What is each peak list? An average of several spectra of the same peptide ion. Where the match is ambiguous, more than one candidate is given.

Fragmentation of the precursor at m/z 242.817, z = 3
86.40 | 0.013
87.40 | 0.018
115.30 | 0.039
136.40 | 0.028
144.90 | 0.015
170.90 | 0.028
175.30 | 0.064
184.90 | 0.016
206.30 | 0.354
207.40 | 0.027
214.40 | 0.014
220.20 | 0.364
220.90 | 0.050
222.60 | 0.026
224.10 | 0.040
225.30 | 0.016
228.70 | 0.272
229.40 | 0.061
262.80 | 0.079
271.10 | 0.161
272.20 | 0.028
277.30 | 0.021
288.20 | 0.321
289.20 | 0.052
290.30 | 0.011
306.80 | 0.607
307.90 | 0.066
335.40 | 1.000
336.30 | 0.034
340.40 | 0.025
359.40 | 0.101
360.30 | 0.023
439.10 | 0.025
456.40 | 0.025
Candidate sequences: {"GGRPALR": "99%"}
Modified residues: none | Matched intensity: 74% | Cleavages seen: 6 of 6 | Protein: Stringent starvation protein B (sspB, P0AFZ3) | Residues: 156-162 | Taxon: Escherichia coli | Residues whose order the peaks leave open: none
Labelled peaks: 115.30 -> b2, 175.30 -> y1, 220.20 -> b5(2+), 228.70 -> y4(2+), 271.10 -> b3, 288.20 -> y2, 306.80 -> y5(2+), 335.40 -> y6(2+), 359.40 -> y3, 360.30 -> y3+i, 456.40 -> y4

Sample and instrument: The sample analysed here came from Escherichia coli. Precursors were fragmented using CID. The fragment scans are low resolution (about ±0.5 m/z).